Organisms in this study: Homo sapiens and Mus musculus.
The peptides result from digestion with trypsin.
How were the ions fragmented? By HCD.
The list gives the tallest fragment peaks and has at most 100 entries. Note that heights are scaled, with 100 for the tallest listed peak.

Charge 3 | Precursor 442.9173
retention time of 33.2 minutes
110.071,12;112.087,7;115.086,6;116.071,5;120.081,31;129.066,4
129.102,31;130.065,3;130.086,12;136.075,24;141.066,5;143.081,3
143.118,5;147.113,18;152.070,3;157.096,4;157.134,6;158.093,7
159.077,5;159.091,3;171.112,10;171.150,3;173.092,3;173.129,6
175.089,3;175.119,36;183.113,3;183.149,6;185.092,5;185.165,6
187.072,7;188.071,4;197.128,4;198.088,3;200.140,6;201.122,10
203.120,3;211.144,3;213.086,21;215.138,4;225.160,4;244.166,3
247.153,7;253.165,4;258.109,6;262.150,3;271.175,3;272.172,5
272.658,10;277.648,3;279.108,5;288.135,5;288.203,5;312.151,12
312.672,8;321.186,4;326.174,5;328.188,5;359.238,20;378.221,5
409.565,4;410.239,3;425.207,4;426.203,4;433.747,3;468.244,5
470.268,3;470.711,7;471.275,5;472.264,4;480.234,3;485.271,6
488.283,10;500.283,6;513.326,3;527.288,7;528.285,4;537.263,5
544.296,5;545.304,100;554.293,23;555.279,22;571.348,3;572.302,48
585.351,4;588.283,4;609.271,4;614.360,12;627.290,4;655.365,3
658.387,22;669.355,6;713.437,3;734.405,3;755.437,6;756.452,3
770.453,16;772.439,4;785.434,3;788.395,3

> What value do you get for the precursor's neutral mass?
Computed: 1325.730 Da. Method: (m/z − 1.00728) × 3.

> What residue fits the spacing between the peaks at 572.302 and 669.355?
The gap is 97.053, which matches proline (P), residue mass 97.053.

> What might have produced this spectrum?
KLENSPLGEALR
ID confidence: very strong, 99%

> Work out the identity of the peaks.
imm(R-NH3) = 112.09; LG-CO internal = 143.12; SP-CO internal = 157.10; y1-NH3 = 158.09; GE-CO internal = 159.08; LG internal = 171.11; y1 = 175.12; PL-CO internal = 183.15; SP internal = 185.09; GE internal = 187.07; PL internal = 211.14; b2-NH3 = 225.16; GEA internal = 258.11; y2-NH3 = 271.18; b5-H2O++ = 277.65; y2 = 288.20; y6-NH3++ = 321.19; b6-H2O++ = 326.17; y3 = 359.24; y7++ = 378.22; b4-NH3 = 468.24; y4-H2O = 470.27; b4 = 485.27; y4 = 488.28; y5-H2O = 527.29; y5 = 545.30; b5-H2O = 554.29; b5-NH3 = 555.28; b5 = 572.30; y6 = 658.39; b6 = 669.36; y7 = 755.44

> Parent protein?
OCIA domain-containing protein 1 (OCIAD1, Q9NX40, Homo sapiens), residues 104 to 115 (shared; other genes: 1).

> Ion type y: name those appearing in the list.
y1, y2, y3, y4, y5, y6 and y7.

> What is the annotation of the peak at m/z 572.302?
The peak at m/z 572.302 is b5: the first 5 residues (KLENS), charge 1+.

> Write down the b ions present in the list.
b4, b5 and b6.